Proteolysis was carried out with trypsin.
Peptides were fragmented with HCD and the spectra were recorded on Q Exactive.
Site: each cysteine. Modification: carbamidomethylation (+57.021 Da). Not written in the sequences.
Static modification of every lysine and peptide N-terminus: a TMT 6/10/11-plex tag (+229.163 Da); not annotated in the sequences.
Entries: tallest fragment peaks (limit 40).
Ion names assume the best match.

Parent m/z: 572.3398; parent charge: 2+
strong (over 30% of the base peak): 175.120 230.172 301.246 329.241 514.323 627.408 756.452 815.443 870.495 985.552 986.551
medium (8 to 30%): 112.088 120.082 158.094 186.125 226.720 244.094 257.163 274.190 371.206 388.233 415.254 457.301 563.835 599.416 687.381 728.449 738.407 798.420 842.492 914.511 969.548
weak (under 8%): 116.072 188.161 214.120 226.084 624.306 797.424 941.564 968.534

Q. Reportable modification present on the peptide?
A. Modifications to report: none.

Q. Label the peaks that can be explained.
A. 112.088 [imm. R-NH3], 158.094 [y1-NH3], 175.120 [y1], 186.125 [int(NV-CO)], 214.120 [int(NV)], 226.084 [int(EN-H2O)], 230.172 [cleaved tag], 244.094 [int(EN)], 257.163 [y2-NH3], 274.190 [y2], 301.246 [a1], 329.241 [b1], 371.206 [y3-NH3], 388.233 [y3], 457.301 [b2], 514.323 [b3], 563.835 [p-NH3^2], 599.416 [a4], 627.408 [b4], 687.381 [y6], 728.449 [a5], 756.452 [b5], 798.420 [y7-NH3], 815.443 [y7], 842.492 [a6], 870.495 [b6]

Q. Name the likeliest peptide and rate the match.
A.
- VQGLENVR 90%

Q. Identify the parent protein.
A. UVB-resistance protein-like (Q8LEY9), residues 192 to 199 (shared; other genes: 4).

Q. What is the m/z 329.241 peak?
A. Assignment for m/z 329.241: b1, i.e. the first residue (V), charge 1+.

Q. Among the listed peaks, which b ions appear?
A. b1, b2, b3, b4, b5 and b6.

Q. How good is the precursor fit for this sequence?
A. The computed m/z is 572.3378; the error is therefore +3.5 ppm.